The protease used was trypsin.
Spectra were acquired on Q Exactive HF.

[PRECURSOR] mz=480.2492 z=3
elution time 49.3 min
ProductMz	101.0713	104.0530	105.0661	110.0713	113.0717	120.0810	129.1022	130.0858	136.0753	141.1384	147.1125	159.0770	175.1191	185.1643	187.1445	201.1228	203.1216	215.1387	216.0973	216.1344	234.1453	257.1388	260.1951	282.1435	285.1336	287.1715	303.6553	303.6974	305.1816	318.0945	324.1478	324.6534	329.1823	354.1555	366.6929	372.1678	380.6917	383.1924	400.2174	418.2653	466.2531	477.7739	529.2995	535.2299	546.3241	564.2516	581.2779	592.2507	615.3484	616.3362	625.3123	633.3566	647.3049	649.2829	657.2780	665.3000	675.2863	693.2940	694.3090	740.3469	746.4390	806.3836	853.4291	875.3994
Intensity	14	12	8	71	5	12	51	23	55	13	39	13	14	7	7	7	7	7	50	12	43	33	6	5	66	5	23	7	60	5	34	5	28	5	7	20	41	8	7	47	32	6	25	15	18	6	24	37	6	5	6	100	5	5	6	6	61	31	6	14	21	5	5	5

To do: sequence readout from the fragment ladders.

Neutral mass 1437.726 Da (precursor m/z 480.2492, 3+).

Here is the y series, read from the C-terminus and starting from water plus a proton (19.018):
y1 147.1125: +128.0947 = K
y2 234.1453: +87.0328 = S
y3 305.1816: +71.0363 = A
y4 418.2653: +113.0837 = L/I
y5 546.3241: +128.0588 = Q
y6 633.3566: +87.0325 = S
y7 746.4390: +113.0824 = L/I
Last y -> MH+ (whole peptide): 692.29 = a stretch of undetermined residues

Reading from the N-terminal end, the b series starts at a proton (1.007):
b2 285.1336: +284.1263 = tentatively F + H, order unknown
b3 372.1678: +87.0342 = S
b4 535.2299: +163.0621 = Y
b5 592.2507: +57.0208 = G
b6 693.2940: +101.0433 = T
b7 806.3836: +113.0896 = L/I

Partial sequence: [284.1263 Da]SYGTLSQLASK. Read L as L or I.

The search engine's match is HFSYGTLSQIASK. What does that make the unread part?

- HF: calculated 284.127, observed 284.1263
Peptide mass: 1437.725 Da (calculated).

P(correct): 0.99
Fragment annotation: 101.07 immonium Q | 110.07 immonium H | 120.08 immonium F | 129.10 y1-H2O+ | 130.09 y1-NH3+ | 136.08 immonium Y | 147.11 y1+ | 159.08 internal-GT | 187.14 internal-TL-CO | 201.12 y4-NH3++ | 215.14 internal-TL | 216.10 internal-SQ | 216.13 y2-H2O+ | 234.15 y2+ | 257.14 a2+ | 285.13 b2+ | 287.17 y3-H2O+ | 305.18 y3+ | 329.18 internal-LSQ | 354.16 b3-H2O+ | 372.17 b3+ | 400.22 internal-SQIA | 418.27 y4+ | 529.30 y5-NH3+ | 535.23 b4+ | 546.32 y5+ | 564.25 a5+ | 592.25 b5+ | 615.35 y6-H2O+ | 633.36 y6+ | 665.30 a6+ | 675.29 b6-H2O+ | 693.29 b6+ | 746.44 y7+ | 806.38 b7+ | 875.40 b8-H2O+